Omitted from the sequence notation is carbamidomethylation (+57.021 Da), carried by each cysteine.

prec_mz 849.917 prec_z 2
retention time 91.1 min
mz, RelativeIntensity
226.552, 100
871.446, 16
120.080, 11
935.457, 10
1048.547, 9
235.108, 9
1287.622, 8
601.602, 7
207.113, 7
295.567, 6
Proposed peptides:
1) FSIDTSILEEM[+15.9949]LER 0.60
Explained peaks: 935.457 -> y7; 1048.547 -> y8; 235.108 -> b2; 871.446 -> y7-CH4SO; 207.113 -> a2; 120.080 -> imm F

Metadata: The sample under study is from Fervidobacterium gondwanense DSM 13020. Conditions of this sample: strain: DSM 13020; genome: CP126501. Digestion was done with trypsin. The instrument was Orbitrap Exploris 480.